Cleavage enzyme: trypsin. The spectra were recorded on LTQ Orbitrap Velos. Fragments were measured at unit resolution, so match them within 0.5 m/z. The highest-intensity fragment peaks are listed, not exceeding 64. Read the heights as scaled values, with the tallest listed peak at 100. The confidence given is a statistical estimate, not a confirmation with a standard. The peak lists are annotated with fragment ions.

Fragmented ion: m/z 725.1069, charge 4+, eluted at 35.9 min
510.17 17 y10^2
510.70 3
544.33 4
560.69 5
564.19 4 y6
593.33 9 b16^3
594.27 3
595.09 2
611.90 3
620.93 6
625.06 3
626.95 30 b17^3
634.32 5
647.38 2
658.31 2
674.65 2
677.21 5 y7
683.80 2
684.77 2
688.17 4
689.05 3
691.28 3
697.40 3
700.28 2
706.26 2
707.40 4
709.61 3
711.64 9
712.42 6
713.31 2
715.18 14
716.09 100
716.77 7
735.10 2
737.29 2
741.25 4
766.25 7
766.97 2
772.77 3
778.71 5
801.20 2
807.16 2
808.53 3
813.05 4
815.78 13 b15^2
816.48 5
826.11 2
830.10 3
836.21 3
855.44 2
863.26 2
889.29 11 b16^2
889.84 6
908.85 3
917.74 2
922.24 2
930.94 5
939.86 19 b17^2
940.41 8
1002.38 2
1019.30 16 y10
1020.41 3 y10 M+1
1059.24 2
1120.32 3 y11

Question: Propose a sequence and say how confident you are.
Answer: EVKVEKPTADAEAYVFTPNMICAGGEK
Probability correct: 99%

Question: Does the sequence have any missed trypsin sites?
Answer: No cut occurred after K3, so the count is 1.

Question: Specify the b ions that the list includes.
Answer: b15, b16 and b17.